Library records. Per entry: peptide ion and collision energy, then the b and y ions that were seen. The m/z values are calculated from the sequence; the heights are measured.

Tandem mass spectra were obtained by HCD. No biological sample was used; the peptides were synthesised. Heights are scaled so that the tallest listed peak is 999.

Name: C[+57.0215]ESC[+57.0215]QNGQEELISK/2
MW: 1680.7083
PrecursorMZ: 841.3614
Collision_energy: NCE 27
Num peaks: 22
147.113 133 y1+
234.145 999 y2+
290.081 656 b2+
347.229 410 y3+
377.113 332 b3+
460.313 225 y4+
537.143 105 b4+
589.356 134 y5+
653.309 68 y11++
665.202 116 b5+
696.825 104 y12++
718.398 230 y6+
779.245 109 b6+
836.266 34 b7+
846.457 43 y7+
903.478 518 y8+
1017.521 478 y9+
1145.580 259 y10+
1305.610 236 y11+
1335.494 71 b11+
1392.642 615 y12+
1448.578 70 b12+

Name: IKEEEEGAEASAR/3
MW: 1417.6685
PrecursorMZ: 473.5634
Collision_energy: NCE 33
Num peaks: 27
167.098 39 y3++
175.119 209 y1+
202.616 35 y4++
242.186 60 b2+
246.156 150 y2+
267.138 8 y5++
302.656 15 y6++
331.167 5 y7++
333.188 553 y3+
371.229 29 b3+
379.682 22 b6++
404.225 999 y4+
408.193 35 b7++
500.271 33 b4+
533.268 762 y5+
604.305 134 y6+
629.314 52 b5+
653.299 63 y12++
661.326 231 y7+
758.357 35 b6+
790.369 29 y8+
815.378 154 b7+
886.415 95 b8+
919.412 13 y9+
1015.458 36 b9+
1048.454 12 y10+
1177.497 7 y11+

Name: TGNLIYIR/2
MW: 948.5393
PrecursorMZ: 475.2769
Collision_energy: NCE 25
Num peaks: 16
159.076 189 b2+
175.119 106 y1+
273.119 435 b3+
282.679 3 y4++
288.203 94 y2+
339.221 9 y5++
386.203 266 b4+
396.242 28 y6++
451.266 916 y3+
499.287 74 b5+
564.350 999 y4+
662.351 16 b6+
677.434 392 y5+
775.435 25 b7+
791.477 277 y6+
848.499 149 y7+

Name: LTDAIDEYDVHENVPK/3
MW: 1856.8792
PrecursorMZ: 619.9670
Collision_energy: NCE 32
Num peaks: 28
147.113 99 y1+
215.139 360 b2+
244.166 999 y2+
330.166 173 b3+
343.234 56 y3+
362.193 54 y6++
401.203 160 b4+
411.727 57 y7++
457.277 95 y4+
469.241 27 y8++
514.287 15 b5+
550.772 111 y9++
586.320 138 y5+
615.293 111 y10++
672.807 293 y11++
701.312 4 b12++
723.378 271 y6+
729.349 168 y12++
764.868 95 y13++
822.447 124 y7+
872.905 55 y15++
937.474 162 y8+
1100.537 156 y9+
1229.580 70 y10+
1344.607 209 y11+
1401.617 46 b12+
1457.691 25 y12+
1528.728 6 y13+

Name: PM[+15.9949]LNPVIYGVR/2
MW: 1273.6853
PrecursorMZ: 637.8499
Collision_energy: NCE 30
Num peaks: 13
175.119 218 y1+
245.095 678 b2+
331.209 76 y3+
358.180 257 b3+
402.242 80 y7++
472.222 370 b4+
494.272 186 y4+
569.275 32 b5+
589.324 49 y10++
607.356 121 y5+
803.477 999 y7+
917.520 391 y8+
1030.604 481 y9+

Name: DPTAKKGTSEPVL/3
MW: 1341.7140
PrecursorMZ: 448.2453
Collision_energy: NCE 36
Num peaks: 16
132.102 999 y1+
213.087 178 b2+
231.170 27 y2+
314.135 195 b3+
385.172 56 b4+
400.219 26 b8++
443.735 11 b9++
508.256 258 b10++
513.267 21 b5+
556.783 265 b11++
606.317 47 b12++
614.351 9 y12++
698.383 19 b7+
702.367 59 y7+
799.431 85 b8+
1015.505 38 b10+